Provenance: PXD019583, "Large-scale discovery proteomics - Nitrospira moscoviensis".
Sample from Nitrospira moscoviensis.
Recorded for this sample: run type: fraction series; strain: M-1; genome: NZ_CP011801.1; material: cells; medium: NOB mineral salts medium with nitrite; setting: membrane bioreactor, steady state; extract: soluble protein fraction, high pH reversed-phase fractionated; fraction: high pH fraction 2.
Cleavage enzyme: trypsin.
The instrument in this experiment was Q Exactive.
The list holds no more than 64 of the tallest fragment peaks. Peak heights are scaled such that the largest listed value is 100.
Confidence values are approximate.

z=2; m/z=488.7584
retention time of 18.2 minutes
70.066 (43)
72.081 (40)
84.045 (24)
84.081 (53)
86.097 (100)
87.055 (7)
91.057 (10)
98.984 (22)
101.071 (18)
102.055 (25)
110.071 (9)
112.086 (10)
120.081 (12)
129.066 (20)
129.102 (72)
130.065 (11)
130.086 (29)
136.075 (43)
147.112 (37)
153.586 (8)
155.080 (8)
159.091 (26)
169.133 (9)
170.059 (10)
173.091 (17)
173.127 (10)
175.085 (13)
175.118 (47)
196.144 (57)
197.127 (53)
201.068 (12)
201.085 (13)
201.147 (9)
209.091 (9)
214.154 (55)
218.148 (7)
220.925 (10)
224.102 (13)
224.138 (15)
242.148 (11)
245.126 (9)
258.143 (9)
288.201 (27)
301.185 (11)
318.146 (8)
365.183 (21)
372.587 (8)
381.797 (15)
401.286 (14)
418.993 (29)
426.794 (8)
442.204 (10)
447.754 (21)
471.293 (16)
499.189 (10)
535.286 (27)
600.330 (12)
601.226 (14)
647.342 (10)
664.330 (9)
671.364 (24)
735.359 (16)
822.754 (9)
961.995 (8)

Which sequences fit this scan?
QIAEGIM(+15.99)AK
ID confidence: almost certain

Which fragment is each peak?
86.097 Imm-L/I; 129.102 y1-18; 214.154 a2; 84.081 Imm-K-17; 147.112 y1; 130.086 y1-17; 535.286 y5; 102.055 Imm-E; 84.045 Imm-E-18; 671.364 y7-64; 365.183 y3; 101.071 a1; 735.359 y7; 224.138 b2-18; 600.330 y6-64; 301.185 y3-64; 242.148 b2; 664.330 y6; 318.146 internal-GIM(+15.99); 218.148 y2

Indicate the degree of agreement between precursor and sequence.
Since the calculated m/z is 488.7602, the error works out to -3.8 ppm.

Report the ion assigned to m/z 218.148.
Peak at m/z 218.148, assigned y2: the last 2 residues (AK), charge 1+.

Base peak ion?
The ion Imm-L/I accounts for m/z 86.097: the immonium ion of leucine or isoleucine.